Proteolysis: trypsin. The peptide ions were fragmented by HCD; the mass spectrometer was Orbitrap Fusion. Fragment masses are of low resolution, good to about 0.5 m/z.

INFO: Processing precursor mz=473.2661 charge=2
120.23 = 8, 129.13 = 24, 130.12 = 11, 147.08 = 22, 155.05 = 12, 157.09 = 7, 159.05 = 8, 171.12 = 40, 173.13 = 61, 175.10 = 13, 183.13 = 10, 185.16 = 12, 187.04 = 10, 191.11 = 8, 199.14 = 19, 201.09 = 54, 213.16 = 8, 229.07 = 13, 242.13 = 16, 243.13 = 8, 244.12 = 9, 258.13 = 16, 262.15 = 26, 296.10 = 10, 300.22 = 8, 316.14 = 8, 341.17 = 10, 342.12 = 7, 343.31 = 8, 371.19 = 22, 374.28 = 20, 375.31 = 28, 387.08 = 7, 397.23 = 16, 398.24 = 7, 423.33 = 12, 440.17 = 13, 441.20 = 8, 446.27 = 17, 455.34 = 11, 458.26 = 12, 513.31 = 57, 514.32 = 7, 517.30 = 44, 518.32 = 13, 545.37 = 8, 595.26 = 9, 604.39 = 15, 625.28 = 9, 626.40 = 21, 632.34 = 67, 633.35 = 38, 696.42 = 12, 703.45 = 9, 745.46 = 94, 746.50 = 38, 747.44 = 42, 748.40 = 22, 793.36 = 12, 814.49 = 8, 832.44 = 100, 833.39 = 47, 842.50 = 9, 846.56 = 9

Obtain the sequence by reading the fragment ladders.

The precursor is at m/z 473.2661, its charge is 2+, and its neutral mass is 944.518 Da.

y ions read from the C-terminal end; the starting point is water plus a proton (19.018):
y1 147.08: +128.06 = K/Q
y2 262.15: +115.07 = D
y3 375.31: +113.16 = L/I
y4 446.27: +70.96 = A
y5 517.30: +71.03 = A
y6 632.34: +115.04 = D
y7 745.46: +113.12 = L/I
y8 832.44: +86.98 = S
Mass difference, last y ion to MH+: 113.08 = L/I

The peptide matched here is LSLDAALDK; its mass is calculated as 944.518 Da. Caveat: nothing in these steps tells L from I or K from Q.

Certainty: 99%
Fragment annotation: 129.13 (y1-H2O) | 147.08 (y1) | 173.13 (a2) | 183.13 (b2-H2O) | 201.09 (b2) | 244.12 (y2-H2O) | 262.15 (y2) | 375.31 (y3) | 446.27 (y4) | 517.30 (y5) | 518.32 (y5 iso1) | 632.34 (y6) | 745.46 (y7) | 746.50 (y7 iso1) | 832.44 (y8) | 833.39 (y8 iso1)